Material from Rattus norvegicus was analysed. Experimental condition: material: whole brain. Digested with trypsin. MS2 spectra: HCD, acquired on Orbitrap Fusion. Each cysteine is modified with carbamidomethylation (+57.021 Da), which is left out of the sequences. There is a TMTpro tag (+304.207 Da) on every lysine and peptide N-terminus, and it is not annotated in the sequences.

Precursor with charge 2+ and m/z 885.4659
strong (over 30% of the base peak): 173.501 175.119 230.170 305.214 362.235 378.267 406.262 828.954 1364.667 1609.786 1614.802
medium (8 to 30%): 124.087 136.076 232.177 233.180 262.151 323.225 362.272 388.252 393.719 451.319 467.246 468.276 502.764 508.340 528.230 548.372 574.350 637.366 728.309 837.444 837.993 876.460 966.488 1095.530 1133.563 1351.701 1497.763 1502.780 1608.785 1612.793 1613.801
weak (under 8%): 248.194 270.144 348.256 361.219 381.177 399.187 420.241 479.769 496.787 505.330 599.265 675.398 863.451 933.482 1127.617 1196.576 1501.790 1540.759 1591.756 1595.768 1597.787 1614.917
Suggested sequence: TPATEEAEYLVSR, 0.99
Mods: only the fixed ones | Intensity explained: 44% | Bonds covered: 9 of 12 | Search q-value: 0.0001 | Order not shown by the fragments: P2-A3, A7-E8, Y9-L10
Explained peaks: [(406.262, "b1"), (1364.667, "y12"), (305.214, "whole tag"), (175.119, "y1"), (378.267, "a1"), (637.366, "y5"), (837.444, "y7"), (966.488, "y8"), (136.076, "Y immonium"), (1133.563, "b8"), (574.350, "b3"), (528.230, "internal-PATEE"), (876.460, "precursor-H2O(2+)"), (1095.530, "y9"), (262.151, "y2"), (675.398, "b4"), (1196.576, "y10"), (399.187, "internal-PATE"), (599.265, "internal-PATEEA"), (361.219, "y3"), (933.482, "b6"), (270.144, "internal-PAT")]